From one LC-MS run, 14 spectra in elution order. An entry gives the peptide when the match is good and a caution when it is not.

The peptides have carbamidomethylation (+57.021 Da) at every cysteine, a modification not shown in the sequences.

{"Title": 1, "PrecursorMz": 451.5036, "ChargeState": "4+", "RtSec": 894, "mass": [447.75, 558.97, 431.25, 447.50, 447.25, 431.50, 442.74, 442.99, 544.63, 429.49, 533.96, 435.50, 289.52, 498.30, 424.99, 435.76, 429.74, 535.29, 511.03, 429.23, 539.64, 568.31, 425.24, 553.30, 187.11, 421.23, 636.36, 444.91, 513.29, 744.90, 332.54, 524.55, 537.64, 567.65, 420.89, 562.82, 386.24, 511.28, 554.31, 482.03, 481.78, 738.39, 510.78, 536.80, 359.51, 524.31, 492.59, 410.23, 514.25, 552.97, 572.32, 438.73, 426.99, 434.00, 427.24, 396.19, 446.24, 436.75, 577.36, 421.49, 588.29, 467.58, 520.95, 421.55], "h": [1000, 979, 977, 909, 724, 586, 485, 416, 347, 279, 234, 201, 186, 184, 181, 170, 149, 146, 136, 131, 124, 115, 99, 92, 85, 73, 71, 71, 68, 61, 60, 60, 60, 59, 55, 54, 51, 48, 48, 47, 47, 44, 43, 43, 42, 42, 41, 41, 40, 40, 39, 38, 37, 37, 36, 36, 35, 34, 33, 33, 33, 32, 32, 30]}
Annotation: 187.11 -> y2, 386.24 -> y4, 289.52 -> y8+++, 498.30 -> y9++, 332.54 -> y9+++, 562.82 -> y10++, 636.36 -> y11++, 738.39 -> y13++, 492.59 -> y13+++, 535.29 -> y14+++, 558.97 -> y15+++, 744.90 -> b13++, 539.64 -> b14+++, 554.31 -> y10-NH3++, 396.19 -> b7-NH3++, 588.29 -> b10-NH3++, 435.50 -> parent-CH4SO++++, 447.25 -> parent-NH3++++, 435.76 -> parent-CH4SO++++ 13C, 447.50 -> parent-NH3++++ 13C, 447.75 -> parent-NH3++++ 13C2
Potential peptides: {"KAKGM[Oxidation]FEERVPKAKPA": "99%"}
Chemical formula: C80H135N23O22S
Calculated monoisotopic mass: 1801.9873 Da
Precursor mass error: -1.1 ppm
Cleavages seen: 10 of 15
Protein match: Large ribosomal subunit protein uL15/eL18 domain-containing protein (CHLRE_14g612450v5, A0A2K3CXF2)
Position in protein: 223-238
Protein's organism: Chlamydomonas reinhardtii
Precursor neutral mass: 1801.985 Da

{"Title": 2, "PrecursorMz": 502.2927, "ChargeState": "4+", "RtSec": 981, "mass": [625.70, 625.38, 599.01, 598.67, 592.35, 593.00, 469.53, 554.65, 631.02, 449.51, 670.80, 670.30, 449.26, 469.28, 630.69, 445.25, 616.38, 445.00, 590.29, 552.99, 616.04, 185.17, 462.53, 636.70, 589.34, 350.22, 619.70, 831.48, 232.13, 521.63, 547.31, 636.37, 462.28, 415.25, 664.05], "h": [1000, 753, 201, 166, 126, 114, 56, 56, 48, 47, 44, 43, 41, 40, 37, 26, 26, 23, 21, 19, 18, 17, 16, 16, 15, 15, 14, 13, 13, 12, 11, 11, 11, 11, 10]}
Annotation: 232.13 -> y2, 415.25 -> y8++, 552.99 -> y15+++, 598.67 -> y16+++, 449.26 -> y16++++, 636.37 -> y17+++, 350.22 -> b3, 592.35 -> b5, 589.34 -> b10++, 625.38 -> b17+++, 185.17 -> a2, 449.51 -> y16++++ 13C, 599.01 -> y16+++ 13C, 625.70 -> b17+++ 13C, 636.70 -> y17+++ 13C
Potential peptides: {"VIHIERVSKDKKNGAVVN": "90%"}
Chemical formula: C87H152N28O26
Calculated monoisotopic mass: 2005.1433 Da
Precursor mass error: -0.8 ppm
Cleavages seen: 7 of 17
Protein match: Uncharacterized protein (CHLRE_01g040000v5, A8HMG7)
Position in protein: 78-95
Protein's organism: Chlamydomonas reinhardtii
Precursor neutral mass: 2005.142 Da

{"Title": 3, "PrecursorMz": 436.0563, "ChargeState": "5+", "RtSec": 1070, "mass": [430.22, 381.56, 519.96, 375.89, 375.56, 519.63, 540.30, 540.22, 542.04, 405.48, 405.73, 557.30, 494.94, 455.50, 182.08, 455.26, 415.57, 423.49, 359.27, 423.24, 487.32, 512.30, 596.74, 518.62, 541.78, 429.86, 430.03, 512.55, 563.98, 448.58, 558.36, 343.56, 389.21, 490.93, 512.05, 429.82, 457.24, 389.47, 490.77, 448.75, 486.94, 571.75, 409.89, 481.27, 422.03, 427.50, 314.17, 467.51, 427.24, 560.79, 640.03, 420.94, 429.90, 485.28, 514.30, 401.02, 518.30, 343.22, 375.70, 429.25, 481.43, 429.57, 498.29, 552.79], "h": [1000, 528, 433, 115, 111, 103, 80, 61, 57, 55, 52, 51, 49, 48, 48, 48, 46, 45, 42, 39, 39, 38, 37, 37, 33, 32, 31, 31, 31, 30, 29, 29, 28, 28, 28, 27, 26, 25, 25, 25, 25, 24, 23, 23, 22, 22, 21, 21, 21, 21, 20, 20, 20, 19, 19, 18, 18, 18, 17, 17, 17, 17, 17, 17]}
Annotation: 359.27 -> y3, 487.32 -> y4, 558.36 -> y5, 540.30 -> b16+++, 563.98 -> b17+++
Potential peptides: {"GAKRGVPVKKPEDAGQAQVKL": "25%", "anything else": "75%"}
Precursor neutral mass: 2175.245 Da

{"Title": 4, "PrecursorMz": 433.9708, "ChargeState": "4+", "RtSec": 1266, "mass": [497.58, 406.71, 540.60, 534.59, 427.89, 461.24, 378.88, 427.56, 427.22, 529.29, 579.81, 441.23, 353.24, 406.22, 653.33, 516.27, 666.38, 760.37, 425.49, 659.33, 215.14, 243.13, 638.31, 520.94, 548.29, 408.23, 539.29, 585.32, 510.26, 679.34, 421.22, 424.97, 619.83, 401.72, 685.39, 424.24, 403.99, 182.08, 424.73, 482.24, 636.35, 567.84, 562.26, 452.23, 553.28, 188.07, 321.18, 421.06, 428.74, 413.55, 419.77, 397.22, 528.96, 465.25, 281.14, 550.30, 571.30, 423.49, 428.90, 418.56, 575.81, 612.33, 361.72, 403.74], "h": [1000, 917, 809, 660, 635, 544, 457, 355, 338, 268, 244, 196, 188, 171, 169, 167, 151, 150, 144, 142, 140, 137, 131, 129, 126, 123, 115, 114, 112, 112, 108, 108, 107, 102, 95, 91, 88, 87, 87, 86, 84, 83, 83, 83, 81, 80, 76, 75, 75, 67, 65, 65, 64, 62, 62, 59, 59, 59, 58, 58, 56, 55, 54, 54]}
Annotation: 562.26 -> y4, 406.71 -> y6++, 638.31 -> y10++, 497.58 -> y12+++, 540.60 -> y13+++, 243.13 -> b2, 461.24 -> b8++, 510.26 -> b13+++, 441.23 -> b4-NH3, 452.23 -> b8-H2O++, 215.14 -> a2
Potential peptides: {"IESKYGKDIHDKNW": "85%", "anything else": "15%"}
Chemical formula: C78H117N21O24
Calculated monoisotopic mass: 1731.8580 Da
Precursor mass error: -2.3 ppm
Cleavages seen: 6 of 13
Protein match: Uncharacterized protein (CHLRE_13g567450v5, A8HRZ0)
Position in protein: 76-89
Protein's organism: Chlamydomonas reinhardtii
Precursor neutral mass: 1731.854 Da

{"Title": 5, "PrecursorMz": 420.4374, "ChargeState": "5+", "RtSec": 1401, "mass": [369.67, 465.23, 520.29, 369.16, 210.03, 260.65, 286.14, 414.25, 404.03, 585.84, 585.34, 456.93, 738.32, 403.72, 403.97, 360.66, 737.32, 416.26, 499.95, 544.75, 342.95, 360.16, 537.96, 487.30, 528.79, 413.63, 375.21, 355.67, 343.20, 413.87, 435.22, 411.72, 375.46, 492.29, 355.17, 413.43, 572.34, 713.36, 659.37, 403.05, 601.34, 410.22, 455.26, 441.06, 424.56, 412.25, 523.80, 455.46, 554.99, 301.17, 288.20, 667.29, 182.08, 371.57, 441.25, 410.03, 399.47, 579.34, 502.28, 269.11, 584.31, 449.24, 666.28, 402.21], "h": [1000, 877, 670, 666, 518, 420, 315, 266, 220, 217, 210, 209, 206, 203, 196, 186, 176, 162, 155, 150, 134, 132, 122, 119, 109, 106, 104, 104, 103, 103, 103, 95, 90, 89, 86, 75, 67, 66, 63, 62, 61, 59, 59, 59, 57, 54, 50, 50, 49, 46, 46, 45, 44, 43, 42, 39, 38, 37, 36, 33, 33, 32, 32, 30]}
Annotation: 288.20 -> y2, 416.26 -> y3, 487.30 -> y4, 601.34 -> y5, 301.17 -> y5++, 414.25 -> b10+++, 456.93 -> b11+++, 499.95 -> b12+++, 537.96 -> b13+++, 584.31 -> y5-NH3, 713.36 -> y6-NH3
Potential peptides: {"RRRNKSLESLQENAQRL": "85%", "anything else": "15%"}
Chemical formula: C85H152N34O28
Calculated monoisotopic mass: 2097.1515 Da
Precursor mass error: -0.4 ppm
Cleavages seen: 6 of 16
Protein match: 60S ribosomal protein L13 (CHLRE_14g630100v5, A8IUV7)
Position in protein: 100-116
Protein's organism: Chlamydomonas reinhardtii
Precursor neutral mass: 2097.151 Da

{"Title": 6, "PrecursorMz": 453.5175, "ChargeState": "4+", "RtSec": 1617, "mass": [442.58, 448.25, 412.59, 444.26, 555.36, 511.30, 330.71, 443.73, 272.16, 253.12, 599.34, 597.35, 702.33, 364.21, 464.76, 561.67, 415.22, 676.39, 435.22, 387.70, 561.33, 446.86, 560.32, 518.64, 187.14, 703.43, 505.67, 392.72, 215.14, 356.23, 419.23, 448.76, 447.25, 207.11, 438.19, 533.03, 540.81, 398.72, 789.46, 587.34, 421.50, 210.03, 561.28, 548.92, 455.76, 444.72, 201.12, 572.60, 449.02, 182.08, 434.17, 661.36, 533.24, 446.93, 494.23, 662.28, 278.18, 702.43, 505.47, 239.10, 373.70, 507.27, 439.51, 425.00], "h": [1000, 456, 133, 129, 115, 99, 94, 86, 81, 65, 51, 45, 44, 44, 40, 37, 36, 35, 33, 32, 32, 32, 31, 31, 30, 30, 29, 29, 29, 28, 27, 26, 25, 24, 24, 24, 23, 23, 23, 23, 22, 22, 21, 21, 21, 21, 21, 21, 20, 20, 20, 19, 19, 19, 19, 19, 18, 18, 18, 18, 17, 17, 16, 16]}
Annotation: 555.36 -> y5, 278.18 -> y5++, 702.43 -> y6, 789.46 -> y7, 518.64 -> y15+++, 561.33 -> y16+++, 398.72 -> b9++, 447.25 -> b10++, 511.30 -> b11++, 419.23 -> b13+++, 560.32 -> b17+++, 448.76 -> parent-H2O++++, 449.02 -> parent-H2O++++ 13C, 561.67 -> y16+++ 13C, 703.43 -> y6 13C
Potential peptides: {"GAKGPRGTAPKSFPRVAL selected as M+1": "90%"}
Chemical formula: C81H136N26O21
Calculated monoisotopic mass: 1809.0373 Da
Cleavages seen: 8 of 17
Protein match: Phototropin (PHOT, Q8LPD9)
Position in protein: 185-202
Protein's organism: Chlamydomonas reinhardtii
Precursor neutral mass: 1810.041 Da (M+1 peak)

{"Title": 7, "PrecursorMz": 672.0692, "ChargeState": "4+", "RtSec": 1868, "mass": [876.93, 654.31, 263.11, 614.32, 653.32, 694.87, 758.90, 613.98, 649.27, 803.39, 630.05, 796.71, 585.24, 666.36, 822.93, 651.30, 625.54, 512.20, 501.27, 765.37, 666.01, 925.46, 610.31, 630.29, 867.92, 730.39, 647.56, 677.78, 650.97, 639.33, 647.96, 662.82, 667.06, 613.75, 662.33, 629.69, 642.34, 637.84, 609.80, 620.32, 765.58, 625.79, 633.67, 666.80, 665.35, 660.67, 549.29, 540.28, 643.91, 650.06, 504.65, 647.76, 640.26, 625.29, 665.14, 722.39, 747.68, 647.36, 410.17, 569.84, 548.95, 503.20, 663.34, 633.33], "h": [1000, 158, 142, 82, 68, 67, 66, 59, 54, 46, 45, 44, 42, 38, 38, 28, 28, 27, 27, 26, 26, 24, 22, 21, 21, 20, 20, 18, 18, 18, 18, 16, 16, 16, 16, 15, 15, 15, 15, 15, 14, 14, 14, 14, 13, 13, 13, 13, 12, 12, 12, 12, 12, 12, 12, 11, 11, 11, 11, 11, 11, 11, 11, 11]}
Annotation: 637.84 -> y11++, 666.36 -> y12++, 694.87 -> y13++, 730.39 -> y14++, 758.90 -> y15++, 822.93 -> y16++, 548.95 -> y16+++, 585.24 -> b11++, 613.75 -> b12++, 649.27 -> b13++, 677.78 -> b14++, 512.20 -> b10-H2O++, 640.26 -> b13-H2O++, 549.29 -> y16+++ 13C
Potential peptides: {"DHEEVGSESAQGAGGPVM[Oxidation]RDTITRVA": "60%", "anything else": "40%"}
Precursor neutral mass: 2684.248 Da

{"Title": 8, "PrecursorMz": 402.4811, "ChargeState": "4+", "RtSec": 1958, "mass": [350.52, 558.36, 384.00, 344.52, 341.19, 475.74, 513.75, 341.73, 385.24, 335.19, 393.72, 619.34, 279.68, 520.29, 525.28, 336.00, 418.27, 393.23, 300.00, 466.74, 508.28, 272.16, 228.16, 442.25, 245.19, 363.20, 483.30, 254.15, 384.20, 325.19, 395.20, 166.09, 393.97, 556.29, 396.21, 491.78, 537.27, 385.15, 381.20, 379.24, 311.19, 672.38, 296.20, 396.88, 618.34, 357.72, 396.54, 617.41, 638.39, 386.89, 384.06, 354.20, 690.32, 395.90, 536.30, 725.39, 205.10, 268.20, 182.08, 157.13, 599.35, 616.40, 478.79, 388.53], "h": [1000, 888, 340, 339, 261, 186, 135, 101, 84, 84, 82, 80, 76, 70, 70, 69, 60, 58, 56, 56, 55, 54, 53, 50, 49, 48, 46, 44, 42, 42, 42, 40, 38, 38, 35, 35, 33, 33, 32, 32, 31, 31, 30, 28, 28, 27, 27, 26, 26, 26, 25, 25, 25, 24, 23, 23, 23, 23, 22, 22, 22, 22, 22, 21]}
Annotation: 558.36 -> y5, 279.68 -> y5++, 475.74 -> b8++, 525.28 -> b9++, 350.52 -> b9+++, 388.53 -> b10+++, 466.74 -> b8-H2O++
Potential peptides: {"ARHNEIQTVNIKAL": "45%", "anything else": "55%"}
Precursor neutral mass: 1605.895 Da

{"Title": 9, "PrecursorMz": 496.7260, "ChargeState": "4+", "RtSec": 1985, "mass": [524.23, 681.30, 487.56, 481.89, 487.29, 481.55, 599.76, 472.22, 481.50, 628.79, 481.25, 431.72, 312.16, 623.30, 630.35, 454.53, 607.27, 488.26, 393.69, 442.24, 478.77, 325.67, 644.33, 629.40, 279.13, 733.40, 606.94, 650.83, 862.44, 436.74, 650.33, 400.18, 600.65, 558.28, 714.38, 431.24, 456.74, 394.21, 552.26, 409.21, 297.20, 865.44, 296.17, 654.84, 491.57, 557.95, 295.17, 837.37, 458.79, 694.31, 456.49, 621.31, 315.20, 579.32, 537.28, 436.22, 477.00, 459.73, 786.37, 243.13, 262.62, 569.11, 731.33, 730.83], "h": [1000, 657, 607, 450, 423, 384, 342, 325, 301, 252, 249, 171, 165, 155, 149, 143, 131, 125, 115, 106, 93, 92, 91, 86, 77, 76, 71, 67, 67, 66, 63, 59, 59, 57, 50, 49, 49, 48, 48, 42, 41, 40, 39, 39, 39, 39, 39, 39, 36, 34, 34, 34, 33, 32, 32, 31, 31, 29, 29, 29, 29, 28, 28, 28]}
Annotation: 409.21 -> y3, 524.23 -> y4, 262.62 -> y4++, 623.30 -> y5, 312.16 -> y5++, 786.37 -> y6, 393.69 -> y6++, 599.76 -> b11++, 400.18 -> b11+++, 681.30 -> b12++, 454.53 -> b12+++, 730.83 -> b13++, 487.56 -> b13+++, 606.94 -> b16+++, 607.27 -> b16+++ 13C, 731.33 -> b13++ 13C
Potential peptides: {"KKGTDPEDDPDYVDDKF": "90%"}
Chemical formula: C86H126N20O34
Calculated monoisotopic mass: 1982.8745 Da
Precursor mass error: +0.2 ppm
Cleavages seen: 5 of 16
Protein match: Uncharacterized protein (CHLRE_10g421300v5, A0A2K3D970)
Position in protein: 37-53
Protein's organism: Chlamydomonas reinhardtii
Precursor neutral mass: 1982.875 Da

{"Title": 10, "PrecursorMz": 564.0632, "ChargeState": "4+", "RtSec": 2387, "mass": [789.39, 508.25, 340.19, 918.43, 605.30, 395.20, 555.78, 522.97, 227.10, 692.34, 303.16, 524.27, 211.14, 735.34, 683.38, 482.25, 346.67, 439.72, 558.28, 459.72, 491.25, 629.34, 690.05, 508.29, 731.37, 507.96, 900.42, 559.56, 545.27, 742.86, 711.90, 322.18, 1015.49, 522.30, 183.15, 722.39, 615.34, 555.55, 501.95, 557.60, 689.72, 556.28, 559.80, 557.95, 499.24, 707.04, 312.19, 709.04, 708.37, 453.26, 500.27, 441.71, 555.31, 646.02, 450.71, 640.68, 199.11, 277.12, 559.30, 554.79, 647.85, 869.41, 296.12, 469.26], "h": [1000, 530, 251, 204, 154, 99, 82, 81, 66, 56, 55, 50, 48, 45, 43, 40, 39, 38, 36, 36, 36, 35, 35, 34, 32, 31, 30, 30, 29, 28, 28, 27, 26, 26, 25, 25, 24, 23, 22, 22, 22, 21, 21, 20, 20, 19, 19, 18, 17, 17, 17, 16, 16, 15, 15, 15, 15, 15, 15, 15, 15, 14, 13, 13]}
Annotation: 545.27 -> y4, 731.37 -> y6, 555.31 -> b10++, 647.85 -> b12++, 711.90 -> b13++, 507.96 -> b14+++, 640.68 -> b18+++, 683.38 -> b19+++, 559.30 -> parent-H2O++++, 559.56 -> parent-NH3++++, 508.29 -> b14+++ 13C, 559.80 -> parent-NH3++++ 13C
Potential peptides: {"AERNIARQVAANKVSVPDKW selected as M+1": "65%", "anything else": "35%"}
Precursor neutral mass: 2252.224 Da (M+1 peak)

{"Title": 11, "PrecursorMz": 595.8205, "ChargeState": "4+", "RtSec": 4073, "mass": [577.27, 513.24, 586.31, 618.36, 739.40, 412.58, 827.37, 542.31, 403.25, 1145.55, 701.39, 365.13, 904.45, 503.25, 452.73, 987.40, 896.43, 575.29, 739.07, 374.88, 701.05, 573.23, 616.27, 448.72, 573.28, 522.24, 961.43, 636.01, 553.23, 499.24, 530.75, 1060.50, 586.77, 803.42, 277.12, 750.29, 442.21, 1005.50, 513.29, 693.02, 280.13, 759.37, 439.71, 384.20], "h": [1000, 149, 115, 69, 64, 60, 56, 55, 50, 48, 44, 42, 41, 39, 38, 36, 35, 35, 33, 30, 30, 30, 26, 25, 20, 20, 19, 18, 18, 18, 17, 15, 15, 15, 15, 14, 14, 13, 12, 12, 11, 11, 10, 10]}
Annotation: 280.13 -> y2, 1145.55 -> y10, 513.29 -> b8++, 374.88 -> b9+++, 618.36 -> b10++, 412.58 -> b10+++, 701.05 -> b18+++, 739.07 -> b19+++, 701.39 -> b18+++ 13C, 739.40 -> b19+++ 13C
Potential peptides: {"RRKLLEDNPIPSINEEPVNF": "85%", "anything else": "15%"}
Chemical formula: C105H170N30O33
Calculated monoisotopic mass: 2379.2547 Da
Precursor mass error: -0.7 ppm
Cleavages seen: 5 of 19
Precursor neutral mass: 2379.253 Da

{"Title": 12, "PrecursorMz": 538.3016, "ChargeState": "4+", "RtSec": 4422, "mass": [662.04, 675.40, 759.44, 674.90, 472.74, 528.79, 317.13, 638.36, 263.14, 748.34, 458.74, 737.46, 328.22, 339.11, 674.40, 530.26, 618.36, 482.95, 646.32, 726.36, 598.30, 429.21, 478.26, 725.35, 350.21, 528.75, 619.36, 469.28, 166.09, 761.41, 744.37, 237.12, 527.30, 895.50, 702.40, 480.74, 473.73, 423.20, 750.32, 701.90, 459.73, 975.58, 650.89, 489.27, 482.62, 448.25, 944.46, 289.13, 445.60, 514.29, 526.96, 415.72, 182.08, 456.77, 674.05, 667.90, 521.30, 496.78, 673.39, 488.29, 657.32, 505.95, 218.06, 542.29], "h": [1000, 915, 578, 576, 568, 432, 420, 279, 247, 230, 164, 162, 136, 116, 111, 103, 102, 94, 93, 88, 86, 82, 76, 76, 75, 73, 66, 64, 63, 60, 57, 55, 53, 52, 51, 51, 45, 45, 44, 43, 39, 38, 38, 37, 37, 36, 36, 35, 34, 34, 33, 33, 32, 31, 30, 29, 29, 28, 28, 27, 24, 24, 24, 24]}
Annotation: 166.09 -> y1, 237.12 -> y2, 744.37 -> y7, 514.29 -> y10++, 619.36 -> y12++, 618.36 -> b11++, 667.90 -> b12++, 445.60 -> b12+++, 469.28 -> b13+++, 488.29 -> b14+++, 638.36 -> b18+++, 662.04 -> b19+++, 726.36 -> y7-H2O
Potential peptides: {"RALRNSDVPLLVAGIHEAAF selected as M+1": "55%", "anything else": "45%"}
Precursor neutral mass: 2149.177 Da (M+1 peak)

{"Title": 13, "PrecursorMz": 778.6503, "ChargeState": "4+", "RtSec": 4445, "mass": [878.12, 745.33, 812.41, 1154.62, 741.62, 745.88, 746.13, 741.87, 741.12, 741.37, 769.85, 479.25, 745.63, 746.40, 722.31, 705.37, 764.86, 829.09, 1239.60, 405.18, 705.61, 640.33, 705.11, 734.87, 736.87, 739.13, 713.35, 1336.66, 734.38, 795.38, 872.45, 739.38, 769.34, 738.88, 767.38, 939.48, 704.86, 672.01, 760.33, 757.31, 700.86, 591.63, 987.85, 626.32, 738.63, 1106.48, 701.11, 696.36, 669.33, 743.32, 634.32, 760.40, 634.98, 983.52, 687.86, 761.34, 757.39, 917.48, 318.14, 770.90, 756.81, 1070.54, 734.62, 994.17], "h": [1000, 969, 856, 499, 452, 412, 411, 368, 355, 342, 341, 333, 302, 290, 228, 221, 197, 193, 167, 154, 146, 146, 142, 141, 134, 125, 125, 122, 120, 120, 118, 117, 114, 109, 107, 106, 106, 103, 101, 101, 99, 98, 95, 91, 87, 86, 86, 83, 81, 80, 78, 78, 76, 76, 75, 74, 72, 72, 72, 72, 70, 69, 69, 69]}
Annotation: 479.25 -> y4, 626.32 -> y5, 640.33 -> b11++, 591.63 -> b15+++, 634.32 -> b16+++, 672.01 -> b17+++, 757.39 -> b19+++, 829.09 -> b21+++, 878.12 -> b22+++, 939.48 -> b24+++
Potential peptides: {"RPDANIRQQAEQHLDQLKQTNFPSYL selected as M+1": "75%", "anything else": "25%"}
Precursor neutral mass: 3110.572 Da (M+1 peak)

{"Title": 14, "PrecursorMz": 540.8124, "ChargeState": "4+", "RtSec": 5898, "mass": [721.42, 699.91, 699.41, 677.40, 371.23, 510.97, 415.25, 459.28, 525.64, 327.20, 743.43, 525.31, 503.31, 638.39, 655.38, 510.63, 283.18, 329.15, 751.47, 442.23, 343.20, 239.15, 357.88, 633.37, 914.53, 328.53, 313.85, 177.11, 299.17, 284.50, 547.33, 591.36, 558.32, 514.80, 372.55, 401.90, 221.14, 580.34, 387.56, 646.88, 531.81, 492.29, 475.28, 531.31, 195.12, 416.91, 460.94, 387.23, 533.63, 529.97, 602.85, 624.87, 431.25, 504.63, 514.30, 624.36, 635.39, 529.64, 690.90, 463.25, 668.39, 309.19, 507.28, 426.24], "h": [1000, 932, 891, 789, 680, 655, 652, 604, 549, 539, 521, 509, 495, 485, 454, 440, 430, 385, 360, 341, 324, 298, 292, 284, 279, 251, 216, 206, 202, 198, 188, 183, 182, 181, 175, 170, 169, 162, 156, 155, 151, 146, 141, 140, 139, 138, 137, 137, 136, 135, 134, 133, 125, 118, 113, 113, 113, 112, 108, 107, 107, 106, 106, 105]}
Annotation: 635.39 -> y6, 343.20 -> b3, 514.30 -> b8++, 699.41 -> b11++, 558.32 -> y10-H2O++, 633.37 -> b10-NH3++, 699.91 -> b11++ 13C
Potential peptides: {"VDKLEWKKVRDQVAIHVP": "45%", "anything else": "55%"}
Precursor neutral mass: 2159.220 Da

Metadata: The sample was obtained from Chlamydomonas reinhardtii. enzyme=chymotrypsin. Acquisition: CID on Orbitrap Fusion Lumos.